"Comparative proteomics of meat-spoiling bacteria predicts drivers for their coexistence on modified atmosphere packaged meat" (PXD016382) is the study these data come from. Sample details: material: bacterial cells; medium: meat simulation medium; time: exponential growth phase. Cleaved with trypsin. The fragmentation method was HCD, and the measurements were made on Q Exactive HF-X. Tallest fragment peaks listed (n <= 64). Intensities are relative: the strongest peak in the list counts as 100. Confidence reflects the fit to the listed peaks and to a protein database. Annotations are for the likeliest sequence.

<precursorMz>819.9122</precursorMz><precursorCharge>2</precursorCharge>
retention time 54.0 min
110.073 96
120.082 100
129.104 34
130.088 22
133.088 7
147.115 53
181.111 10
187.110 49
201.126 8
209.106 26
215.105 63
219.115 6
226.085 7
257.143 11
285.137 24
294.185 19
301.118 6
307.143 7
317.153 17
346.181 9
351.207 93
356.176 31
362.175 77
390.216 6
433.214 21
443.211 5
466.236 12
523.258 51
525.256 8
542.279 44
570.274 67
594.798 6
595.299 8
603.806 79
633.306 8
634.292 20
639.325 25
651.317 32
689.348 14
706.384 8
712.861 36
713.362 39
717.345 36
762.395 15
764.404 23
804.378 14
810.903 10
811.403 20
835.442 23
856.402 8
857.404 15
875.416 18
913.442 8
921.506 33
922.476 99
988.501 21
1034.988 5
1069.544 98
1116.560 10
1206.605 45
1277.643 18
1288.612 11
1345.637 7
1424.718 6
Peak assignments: y1+ +K (147.12), y2+ +F (294.19), y3+ +G (351.21), y4+ +D (466.24), y5+ +G (523.26), y6+ +Q (651.32), y7+ +I (764.40), y8+ +A (835.44), y9+ +S (922.48), y10+ +F (1069.54), y11+ +H (1206.61), y11++ (603.81), y12+ +A (1277.64), y12++ (639.33), y13+ +F (1424.72), y13++ (712.86), y14++ +V (762.40), b2+ +DV (215.11), b3+ +F (362.18), b4+ +A (433.21), b5+ +H (570.27), b6+ +F (717.35), b7+ +S (804.38), b8+ +A (875.42), b9+ +I (988.50), b10+ +Q (1116.56), b12+ +GD (1288.61), b13+ +G (1345.64), y1-H2O+ (129.10), y1-NH3+ (130.09), y6-H2O+ (633.31), y6-NH3+ (634.29), y11-H2O++ (594.80), y11-NH3++ (595.30), b8-H2O+ (857.40), a2+ (187.11), a5+ (542.28), a6+ (689.35), parent-H2O++ (810.90), parent-NH3++ (811.40), int(AH-CO) (181.11), int(AH) (209.11), int(FA) (219.12), int(HF-CO) (257.14), int(HF) (285.14), int(QGD) (301.12), int(FAH) (356.18), int(AHFS) (443.21), imm H (110.07), imm F (120.08), y13++ isotope (713.36)
Proposed sequence: DVFAHFSAIQGDGFK 0.99
Modified residues: none
Chemical formula: C76H107N19O22
Calculated mass: 1637.7838 Da
Backbone bonds with an ion: 14 of 14
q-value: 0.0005
Observed mass: 1637.810 Da